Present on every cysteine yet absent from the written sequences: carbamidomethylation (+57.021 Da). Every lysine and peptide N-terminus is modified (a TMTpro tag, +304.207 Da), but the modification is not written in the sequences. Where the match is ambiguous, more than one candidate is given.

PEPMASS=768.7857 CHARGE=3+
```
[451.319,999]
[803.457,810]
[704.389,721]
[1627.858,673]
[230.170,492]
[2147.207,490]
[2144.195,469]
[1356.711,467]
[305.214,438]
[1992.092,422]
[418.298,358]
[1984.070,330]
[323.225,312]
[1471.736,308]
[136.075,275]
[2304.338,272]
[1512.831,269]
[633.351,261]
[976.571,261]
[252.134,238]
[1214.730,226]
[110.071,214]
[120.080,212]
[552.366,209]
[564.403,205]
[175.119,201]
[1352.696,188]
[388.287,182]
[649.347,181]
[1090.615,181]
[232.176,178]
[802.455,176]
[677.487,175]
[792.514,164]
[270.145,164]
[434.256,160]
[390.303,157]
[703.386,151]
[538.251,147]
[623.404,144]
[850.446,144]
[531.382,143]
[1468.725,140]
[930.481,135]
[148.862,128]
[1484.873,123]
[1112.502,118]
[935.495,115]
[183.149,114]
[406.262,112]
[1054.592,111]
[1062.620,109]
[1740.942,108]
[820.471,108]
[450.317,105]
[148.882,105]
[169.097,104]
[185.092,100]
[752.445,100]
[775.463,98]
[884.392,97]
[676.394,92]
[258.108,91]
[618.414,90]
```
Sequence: LLSSDRNPPIDDLIK
Confidence: 99%
Modified residues: only the fixed ones
Molecular formula: C90[13C]14H176N22[15N]4O31
Monoisotopic mass: 2303.3346 Da
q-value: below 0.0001
Assignments:
y1: 451.32
y2: 564.40
y3: 677.49
y4: 792.51
y8: 1214.73
y10: 1484.87
b1: 418.30
b2: 531.38
b3: 618.41
b5: 820.47
b6: 976.57
b7: 1090.62
b11: 1512.83
b12: 1627.86
b13: 1740.94
b5-H2O: 802.46
a1: 390.30
a7: 1062.62
parent: 2304.34
internal-PPIDD: 538.25
cleaved tag: 305.21
Likely interfering peptide: EAQAVPATLQELEATK (3+, m/z 769.77): y2 552.37, y3 623.40, b3 633.35, b4 704.39, y4 752.45, b5 803.46

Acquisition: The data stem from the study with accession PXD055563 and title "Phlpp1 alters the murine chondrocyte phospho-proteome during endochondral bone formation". Sample from Mus musculus. Recorded for this sample: material: chondrocytes; extract: total protein (unenriched); fraction: 09. The protease used was trypsin. The instrument in this experiment was Orbitrap Fusion Lumos.